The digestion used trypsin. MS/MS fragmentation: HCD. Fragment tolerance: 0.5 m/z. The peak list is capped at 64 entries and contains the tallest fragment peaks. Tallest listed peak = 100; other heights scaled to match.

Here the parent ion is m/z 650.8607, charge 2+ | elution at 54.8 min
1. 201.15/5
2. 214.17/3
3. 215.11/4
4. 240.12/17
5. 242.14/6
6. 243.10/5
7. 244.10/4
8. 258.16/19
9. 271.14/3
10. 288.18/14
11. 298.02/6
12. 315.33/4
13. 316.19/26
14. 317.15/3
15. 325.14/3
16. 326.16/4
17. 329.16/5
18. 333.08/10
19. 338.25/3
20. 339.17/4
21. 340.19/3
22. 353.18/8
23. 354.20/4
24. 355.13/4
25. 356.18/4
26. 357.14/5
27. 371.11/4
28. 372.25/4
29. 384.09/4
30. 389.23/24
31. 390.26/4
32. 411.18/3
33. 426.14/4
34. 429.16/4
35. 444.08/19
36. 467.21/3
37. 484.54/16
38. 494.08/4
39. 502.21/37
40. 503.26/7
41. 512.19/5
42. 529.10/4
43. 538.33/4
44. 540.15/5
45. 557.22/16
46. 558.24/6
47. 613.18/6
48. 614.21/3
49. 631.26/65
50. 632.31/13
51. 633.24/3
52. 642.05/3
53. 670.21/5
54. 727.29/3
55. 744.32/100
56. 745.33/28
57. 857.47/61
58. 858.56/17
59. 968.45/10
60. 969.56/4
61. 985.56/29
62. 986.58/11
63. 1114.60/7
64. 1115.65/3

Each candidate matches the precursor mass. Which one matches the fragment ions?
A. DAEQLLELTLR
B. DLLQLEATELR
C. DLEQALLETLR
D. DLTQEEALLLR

A, i.e. DAEQLLELTLR. Matched ions (b and y): 14 for A, 1 for B, 8 for C and 1 for D.

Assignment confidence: 99%
Ion assignments:
288.18,y2
389.23,y3
502.21,y4
631.26,y5
744.32,y6
857.47,y7
985.56,y8
1114.60,y9
444.08,b4
557.22,b5
670.21,b6
271.14,y2-NH3
371.11,y3-H2O
372.25,y3-NH3
968.45,y8-NH3
298.02,b3-H2O
426.14,b4-H2O
540.15,b5-NH3
316.19,b3 or y5^2
390.26,y3 13C
503.26,y4 13C
558.24,b5 13C
632.31,y5 13C
745.33,y6 13C
858.56,y7 13C
969.56,y8-NH3 13C
986.58,y8 13C
1115.65,y9 13C